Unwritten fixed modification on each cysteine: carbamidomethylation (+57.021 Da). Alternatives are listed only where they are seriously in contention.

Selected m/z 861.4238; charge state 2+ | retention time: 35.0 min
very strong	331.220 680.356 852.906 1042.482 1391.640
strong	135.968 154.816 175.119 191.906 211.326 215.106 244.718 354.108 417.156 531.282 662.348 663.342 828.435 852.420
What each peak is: y1 at 175.119, y2 at 331.220, y5 at 680.356, b2 at 215.106, b9 at 1042.482, b12 at 1391.640, y5-H2O at 662.348, y5-NH3 at 663.342, precursor-H2O++ at 852.420, precursor-NH3++ at 852.906
Assignment: DVVYIEHADHPDRR (prob. 90%)
Modifications: none; Elemental formula: C74H112N24O24; Mass error: +2.9 ppm; Share of listed intensity explained: 68%; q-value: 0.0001; Protein: Isoleucine--tRNA ligase (ileS, A0ABM5LW45)

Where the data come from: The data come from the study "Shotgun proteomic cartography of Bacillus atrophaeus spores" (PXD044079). Sample: Bacillus atrophaeus ATCC 9372. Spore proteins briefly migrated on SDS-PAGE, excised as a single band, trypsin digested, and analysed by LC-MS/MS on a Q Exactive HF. Sample conditions: strain: ATCC 9372; material: spores; extract: SDS-PAGE single band, trypsin digest. Protease: trypsin. The mass spectrometer was Q Exactive HF.